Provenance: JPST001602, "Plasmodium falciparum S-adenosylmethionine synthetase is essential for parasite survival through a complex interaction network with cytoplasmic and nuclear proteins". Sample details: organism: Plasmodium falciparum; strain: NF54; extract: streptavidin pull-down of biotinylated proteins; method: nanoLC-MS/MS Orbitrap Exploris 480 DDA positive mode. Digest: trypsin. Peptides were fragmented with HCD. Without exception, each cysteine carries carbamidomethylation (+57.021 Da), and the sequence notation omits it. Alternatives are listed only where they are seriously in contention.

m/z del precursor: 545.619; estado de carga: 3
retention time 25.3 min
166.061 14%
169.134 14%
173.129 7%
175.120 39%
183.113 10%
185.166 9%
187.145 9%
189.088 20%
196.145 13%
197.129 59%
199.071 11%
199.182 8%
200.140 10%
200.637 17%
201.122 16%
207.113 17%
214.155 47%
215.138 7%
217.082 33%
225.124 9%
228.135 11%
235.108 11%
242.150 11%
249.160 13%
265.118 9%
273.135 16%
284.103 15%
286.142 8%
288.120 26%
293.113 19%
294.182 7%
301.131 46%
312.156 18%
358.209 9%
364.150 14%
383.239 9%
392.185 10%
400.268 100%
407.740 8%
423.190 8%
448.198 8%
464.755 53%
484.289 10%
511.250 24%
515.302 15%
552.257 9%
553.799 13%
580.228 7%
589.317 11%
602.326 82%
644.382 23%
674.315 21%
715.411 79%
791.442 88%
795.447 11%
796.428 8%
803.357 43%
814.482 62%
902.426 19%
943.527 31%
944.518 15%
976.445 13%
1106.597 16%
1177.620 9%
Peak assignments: 175.120 is y1 +R; 400.268 is y3 +PK; 200.637 is y3(2+); 515.302 is y4 +D; 602.326 is y5 +S; 715.411 is y6 +L; 358.209 is y6(2+); 814.482 is y7 +V; 407.740 is y7(2+); 943.527 is y8 +E; 1106.597 is y9 +Y; 553.799 is y9(2+); 1177.620 is y10 +A; 589.317 is y10(2+); 242.150 is b2 +QI; 383.239 is y3-NH3; 225.124 is b2-NH3; 312.156 is b3-NH3; 511.250 is b5-H2O; 674.315 is b6-H2O; 803.357 is b7-H2O; 902.426 is b8-H2O; 214.155 is a2; 173.129 is IS-CO internal; 183.113 is IS-H2O internal; 189.088 is SE-CO internal; 199.071 is SE-H2O internal; 201.122 is IS internal; 207.113 is AY-CO internal; 217.082 is SE internal; 235.108 is AY internal; 265.118 is YE-CO internal; 288.120 is SEA internal; 293.113 is YE internal; 364.150 is EAY internal; 392.185 is YEV internal
Match: QISEAYEVLSDPKR (confidence 99%)
Modifications: none | Molecular formula: C71H115N19O25 | Explained intensity: 64%